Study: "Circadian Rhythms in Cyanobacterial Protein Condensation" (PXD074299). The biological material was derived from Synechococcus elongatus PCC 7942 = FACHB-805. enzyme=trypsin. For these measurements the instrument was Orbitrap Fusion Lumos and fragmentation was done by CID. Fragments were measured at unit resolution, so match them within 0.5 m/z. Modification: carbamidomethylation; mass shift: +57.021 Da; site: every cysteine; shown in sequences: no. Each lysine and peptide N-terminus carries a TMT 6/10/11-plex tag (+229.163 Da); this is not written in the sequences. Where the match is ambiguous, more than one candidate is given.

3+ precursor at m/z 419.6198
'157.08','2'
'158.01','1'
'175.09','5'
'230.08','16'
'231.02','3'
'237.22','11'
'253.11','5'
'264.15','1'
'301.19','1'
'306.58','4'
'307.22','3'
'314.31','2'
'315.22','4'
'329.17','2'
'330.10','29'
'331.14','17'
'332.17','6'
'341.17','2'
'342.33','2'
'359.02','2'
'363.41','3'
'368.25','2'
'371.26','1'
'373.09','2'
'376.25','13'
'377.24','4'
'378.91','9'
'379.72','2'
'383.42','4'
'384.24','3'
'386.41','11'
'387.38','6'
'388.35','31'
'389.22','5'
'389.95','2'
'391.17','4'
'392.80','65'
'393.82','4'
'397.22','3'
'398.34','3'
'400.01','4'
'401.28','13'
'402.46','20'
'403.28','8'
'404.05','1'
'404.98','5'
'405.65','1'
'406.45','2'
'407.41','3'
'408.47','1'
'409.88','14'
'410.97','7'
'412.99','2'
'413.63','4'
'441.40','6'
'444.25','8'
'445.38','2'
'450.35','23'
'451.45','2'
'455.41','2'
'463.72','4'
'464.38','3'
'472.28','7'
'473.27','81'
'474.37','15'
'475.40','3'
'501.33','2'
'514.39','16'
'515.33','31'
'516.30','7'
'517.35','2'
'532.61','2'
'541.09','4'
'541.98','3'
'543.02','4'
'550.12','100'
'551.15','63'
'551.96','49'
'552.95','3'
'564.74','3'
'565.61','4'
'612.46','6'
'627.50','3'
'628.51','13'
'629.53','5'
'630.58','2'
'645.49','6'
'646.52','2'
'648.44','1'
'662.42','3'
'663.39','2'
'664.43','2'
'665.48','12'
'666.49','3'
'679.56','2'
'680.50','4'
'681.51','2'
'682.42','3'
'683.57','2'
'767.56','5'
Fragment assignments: 376.25 is y1, 473.27 is y2, 237.22 is y2^2, 444.25 is b2, 515.33 is b3, 628.51 is b4, 392.80 is b5^2, 377.24 is y1 iso1, 445.38 is b2 iso1, 474.37 is y2 iso1, 516.30 is b3 iso1
Best hit: TLAIRPK
Match confidence: very strong, 99%
Theoretical neutral mass: 1255.8382 Da; Bonds covered: 5 of 6; Protein: Delta-9 acyl-phospholipid desaturase (Synpcc7942_2561, Q31K28); Location: 2-8; Species: Synechococcus elongatus; Precursor neutral mass: 1255.838 Da; Stretches of unproven order: T1-L2